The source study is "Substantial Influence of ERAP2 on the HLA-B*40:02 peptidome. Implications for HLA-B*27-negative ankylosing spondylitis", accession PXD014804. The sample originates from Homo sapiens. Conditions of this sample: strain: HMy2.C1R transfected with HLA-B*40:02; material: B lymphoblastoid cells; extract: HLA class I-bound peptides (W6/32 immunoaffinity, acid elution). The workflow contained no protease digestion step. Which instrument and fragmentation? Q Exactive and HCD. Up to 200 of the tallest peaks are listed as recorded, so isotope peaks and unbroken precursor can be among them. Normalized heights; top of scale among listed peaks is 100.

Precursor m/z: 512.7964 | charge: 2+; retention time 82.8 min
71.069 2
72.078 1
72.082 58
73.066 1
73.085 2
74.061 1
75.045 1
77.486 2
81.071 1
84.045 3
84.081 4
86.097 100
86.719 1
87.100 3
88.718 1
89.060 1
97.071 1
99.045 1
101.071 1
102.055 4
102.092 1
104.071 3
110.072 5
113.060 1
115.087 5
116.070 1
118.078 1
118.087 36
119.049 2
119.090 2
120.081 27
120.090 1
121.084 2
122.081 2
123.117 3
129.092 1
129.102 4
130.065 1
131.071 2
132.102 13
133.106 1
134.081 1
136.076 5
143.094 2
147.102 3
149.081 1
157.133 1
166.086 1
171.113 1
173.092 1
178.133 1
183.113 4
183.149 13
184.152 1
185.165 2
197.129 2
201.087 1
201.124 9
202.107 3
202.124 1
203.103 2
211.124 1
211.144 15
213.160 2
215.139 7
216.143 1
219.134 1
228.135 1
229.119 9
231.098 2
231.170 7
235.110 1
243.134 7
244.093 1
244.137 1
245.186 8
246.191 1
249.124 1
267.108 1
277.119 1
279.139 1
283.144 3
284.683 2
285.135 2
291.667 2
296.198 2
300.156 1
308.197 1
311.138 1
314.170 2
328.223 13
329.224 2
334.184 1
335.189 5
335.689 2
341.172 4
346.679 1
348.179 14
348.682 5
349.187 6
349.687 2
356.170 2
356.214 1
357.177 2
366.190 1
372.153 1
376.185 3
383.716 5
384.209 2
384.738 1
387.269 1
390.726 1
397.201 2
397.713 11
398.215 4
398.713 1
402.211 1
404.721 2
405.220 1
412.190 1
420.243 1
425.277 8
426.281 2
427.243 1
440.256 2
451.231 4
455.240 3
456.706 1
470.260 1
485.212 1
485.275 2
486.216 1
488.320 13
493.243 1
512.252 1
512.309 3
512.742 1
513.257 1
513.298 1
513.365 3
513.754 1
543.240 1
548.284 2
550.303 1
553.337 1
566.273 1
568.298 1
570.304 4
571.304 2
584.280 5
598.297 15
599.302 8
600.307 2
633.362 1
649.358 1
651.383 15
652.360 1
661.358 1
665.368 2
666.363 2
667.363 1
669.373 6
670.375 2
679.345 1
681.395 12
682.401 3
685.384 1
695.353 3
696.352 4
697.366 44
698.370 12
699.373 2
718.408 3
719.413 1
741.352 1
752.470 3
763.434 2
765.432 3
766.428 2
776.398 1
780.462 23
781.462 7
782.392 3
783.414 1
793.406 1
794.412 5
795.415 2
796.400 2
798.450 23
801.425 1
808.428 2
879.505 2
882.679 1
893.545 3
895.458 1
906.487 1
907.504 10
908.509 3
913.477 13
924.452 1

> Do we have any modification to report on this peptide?
Modifications to report: none.

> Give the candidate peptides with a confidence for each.
LEAHFVPLV [confident]

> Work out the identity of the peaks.
imm(L/I) = 86.097 | imm(V) = 72.082 | b6 = 697.366 | y1 = 118.087 | imm(F) = 120.081 | b5 = 598.297 | internal PL = 211.144 | internal PL-CO = 183.149 | y3 = 328.223 | b6 M+1 = 698.370 | b7²⁺ = 397.713 | b8 = 907.504 | b2 = 243.134 | y2 = 231.170 | a2 = 215.139 | b6²⁺ = 349.187 | a6 = 669.373 | b7 = 794.412 | imm(H) = 110.072 | a5 = 570.304 | imm(E) = 102.055 | b4 = 451.231 | b7²⁺ M+1 = 398.215 | internal AHFV = 455.240 | imm(E-H2O) = 84.045 | b8 M+1 = 908.509 | imm(L/I) M+1 = 87.100 | imm(F) M+1 = 121.084 | internal AHF = 356.170 | internal VP = 197.129 | y3 M+1 = 329.224 | b6 M+2 = 699.373 | internal HF = 285.135 | imm(V) M+1 = 73.085 | y2-H2O = 213.160 | a6 M+1 = 670.375 | a8 = 879.505 | b6²⁺ M+1 = 349.687 | y1 M+1 = 119.090 | b7 M+1 = 795.415 | a5 M+1 = 571.304 | b3 = 314.170 | a7 = 766.428 | internal EA-CO = 173.092 | internal EAHF = 485.212 | internal EA = 201.087 | y6²⁺ = 356.214 | b7²⁺ M+2 = 398.713 | a2 M+1 = 216.143 | internal PL-CO M+1 = 184.152 | b2 M+1 = 244.137
Likely interfering peptide: IELNEPPLV/2 at m/z 512.29, with y4 = 425.277 | b4 = 470.260 | b5 = 599.302 | b6 = 696.352 | b7 = 793.406 | b8 = 906.487